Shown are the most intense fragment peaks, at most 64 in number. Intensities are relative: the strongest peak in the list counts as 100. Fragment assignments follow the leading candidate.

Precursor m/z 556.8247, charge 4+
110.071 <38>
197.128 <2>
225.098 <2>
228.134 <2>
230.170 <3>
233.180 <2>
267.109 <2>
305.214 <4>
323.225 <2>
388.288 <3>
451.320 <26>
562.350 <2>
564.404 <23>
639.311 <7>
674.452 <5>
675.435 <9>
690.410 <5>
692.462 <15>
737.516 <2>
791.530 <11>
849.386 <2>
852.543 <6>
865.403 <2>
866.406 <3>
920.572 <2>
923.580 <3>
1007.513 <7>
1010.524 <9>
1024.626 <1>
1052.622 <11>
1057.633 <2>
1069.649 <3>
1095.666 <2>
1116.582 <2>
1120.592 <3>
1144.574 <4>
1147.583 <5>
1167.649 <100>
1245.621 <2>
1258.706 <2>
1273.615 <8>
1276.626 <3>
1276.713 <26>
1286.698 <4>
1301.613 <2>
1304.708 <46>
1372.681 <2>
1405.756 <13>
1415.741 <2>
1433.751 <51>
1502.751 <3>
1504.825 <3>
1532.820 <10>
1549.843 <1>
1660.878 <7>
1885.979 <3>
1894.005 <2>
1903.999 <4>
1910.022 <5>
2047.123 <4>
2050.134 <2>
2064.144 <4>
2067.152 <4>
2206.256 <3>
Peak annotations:
1167.649: b5
1433.751: b7
1304.708: b6
110.071: imm. H
451.320: y1
1276.713: a6
564.404: y2
692.462: y3
1405.756: a7
791.530: y4
1052.622: b4
1532.820: b8
675.435: y3-17
1660.878: b9
852.543: b2
674.452: y3-18
305.214: cleaved tag
1286.698: b6-18
923.580: b3
1504.825: a8
920.572: y5
1415.741: b7-18
1057.633: y6
267.109: internal-HE
737.516: b1
228.134: internal-VQ
1024.626: a4
Shortlist:
#1 [TMTpro]-K[TMTpro]DAEN[Deamidated]HEVQLK[TMTpro] (confidence 99%)
Mods: a TMTpro tag on the N-terminus, a TMTpro tag on K1, deamidation on N5 and a TMTpro tag on K11 | Calculated mass: 2223.2681 Da | Precursor mass error: +0.7 ppm | Matched intensity: 78% | Bonds covered: 10 of 10 | Measured neutral mass: 2223.270 Da

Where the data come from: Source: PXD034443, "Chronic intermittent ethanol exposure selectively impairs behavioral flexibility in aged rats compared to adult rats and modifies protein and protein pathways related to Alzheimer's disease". In terms of species, the sample is from Rattus norvegicus. Recorded for this sample: material: hippocampus; time: aged (70 weeks old at start); tmt mix: ethanol gavage and water gavage rats; fraction: 23. The proteins had been digested by trypsin. MS used: Q Exactive HF.